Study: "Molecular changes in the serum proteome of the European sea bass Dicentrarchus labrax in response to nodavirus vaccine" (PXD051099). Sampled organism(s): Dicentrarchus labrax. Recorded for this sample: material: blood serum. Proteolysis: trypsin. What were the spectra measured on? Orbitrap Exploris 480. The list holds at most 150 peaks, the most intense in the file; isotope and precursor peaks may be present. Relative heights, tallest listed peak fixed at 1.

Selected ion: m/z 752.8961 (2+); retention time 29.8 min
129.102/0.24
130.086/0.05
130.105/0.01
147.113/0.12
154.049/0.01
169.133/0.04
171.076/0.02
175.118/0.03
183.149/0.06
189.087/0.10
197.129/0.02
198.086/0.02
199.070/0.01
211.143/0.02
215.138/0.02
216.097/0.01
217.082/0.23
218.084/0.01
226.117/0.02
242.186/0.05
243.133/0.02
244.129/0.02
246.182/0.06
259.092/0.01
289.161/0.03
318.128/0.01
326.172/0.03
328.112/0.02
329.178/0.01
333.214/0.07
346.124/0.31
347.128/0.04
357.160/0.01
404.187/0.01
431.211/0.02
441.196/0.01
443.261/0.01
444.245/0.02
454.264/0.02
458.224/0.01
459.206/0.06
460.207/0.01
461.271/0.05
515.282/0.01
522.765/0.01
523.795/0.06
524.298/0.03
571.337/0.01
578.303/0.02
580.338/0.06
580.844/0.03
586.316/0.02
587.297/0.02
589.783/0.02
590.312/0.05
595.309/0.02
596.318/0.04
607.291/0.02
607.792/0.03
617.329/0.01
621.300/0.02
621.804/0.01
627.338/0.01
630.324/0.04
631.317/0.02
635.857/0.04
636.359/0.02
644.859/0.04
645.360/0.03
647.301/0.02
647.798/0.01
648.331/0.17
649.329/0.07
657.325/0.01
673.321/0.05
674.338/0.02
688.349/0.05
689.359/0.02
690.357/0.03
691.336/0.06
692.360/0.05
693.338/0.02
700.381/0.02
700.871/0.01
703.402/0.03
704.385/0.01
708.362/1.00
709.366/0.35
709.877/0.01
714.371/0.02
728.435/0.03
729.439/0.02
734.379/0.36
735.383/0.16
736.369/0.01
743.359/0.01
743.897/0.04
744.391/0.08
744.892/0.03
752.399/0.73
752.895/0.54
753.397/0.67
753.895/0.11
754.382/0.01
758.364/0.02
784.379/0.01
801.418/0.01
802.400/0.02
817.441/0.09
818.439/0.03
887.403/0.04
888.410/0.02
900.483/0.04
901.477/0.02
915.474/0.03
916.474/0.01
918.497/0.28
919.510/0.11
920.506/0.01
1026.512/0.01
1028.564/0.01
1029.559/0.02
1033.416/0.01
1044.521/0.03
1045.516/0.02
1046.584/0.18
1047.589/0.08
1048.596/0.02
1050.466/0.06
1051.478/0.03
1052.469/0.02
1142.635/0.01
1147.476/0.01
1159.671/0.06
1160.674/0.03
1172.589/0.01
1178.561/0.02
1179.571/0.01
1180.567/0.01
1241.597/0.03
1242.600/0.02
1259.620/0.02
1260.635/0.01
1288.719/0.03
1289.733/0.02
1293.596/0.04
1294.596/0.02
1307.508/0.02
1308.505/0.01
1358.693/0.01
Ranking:
1. SEELKTNLEQSVK | 0.99
PTMs: none | Elemental formula: C63H109N17O25 | Monoisotopic mass: 1503.7781 Da | Precursor error: -0.3 ppm | Matched intensity: 52% | Bonds covered: 11 of 12 | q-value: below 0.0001 | Source protein: Apolipoprotein A-IV (LOC127366627, A0A8C4DA12) | Residues: 164-176 | Order not fixed by the main ion series: S1-E2
Fragment ions:
y1-H2O 129.102
y1-NH3 130.086
y1-H2O M+1 130.105
y1 147.113
a2 189.087
TN-H2O internal 198.086
b2-H2O 199.070
EL-CO internal 215.138
TN internal 216.097
b2 217.082
b2 M+1 218.084
LK internal 242.186
EL internal 243.133
y2 246.182
EE internal 259.092
a3 318.128
b3-H2O 328.112
y3 333.214
b3 346.124
b3 M+1 347.128
a4 431.211
b4-H2O 441.196
y4-H2O 443.261
y4-NH3 444.245
TNLE internal 458.224
b4 459.206
b4 M+1 460.207
y4 461.271
y9-NH3^2 515.282
b9^2 522.765
y9^2 523.795
y9^2 M+1 524.298
y10-H2O^2 571.337
y10^2 580.338
y10^2 M+1 580.844
b5 587.297
y5 590.312
b11-H2O^2 621.300
b11-H2O^2 M+1 621.804
y11-H2O^2 635.857
y11-H2O^2 M+1 636.359
y11^2 644.859
y11^2 M+1 645.360
b6 688.349
b6 M+1 689.359
y12-H2O^2 700.381
y12-NH3^2 700.871
y6 703.402
precursor-H2O^2 743.897
precursor-NH3^2 744.391
precursor-NH3^2 M+1 744.892
precursor^2 752.895
precursor^2 M+1 753.397
precursor^2 M+2 753.895
b7-H2O 784.379
b7 802.400
y7 817.441
y7 M+1 818.439
y8-H2O 900.483
b8 915.474
b8 M+1 916.474
y8 918.497
b9-H2O 1026.512
y9-H2O 1028.564
y9-NH3 1029.559
b9 1044.521
b9 M+1 1045.516
y9 1046.584
y9 M+1 1047.589
y9 M+2 1048.596
y10-NH3 1142.635
y10 1159.671
y10 M+1 1160.674
b10 1172.589
b11-H2O 1241.597
b11-H2O M+1 1242.600
b11 1259.620
y11 1288.719
y11 M+1 1289.733
b12 1358.693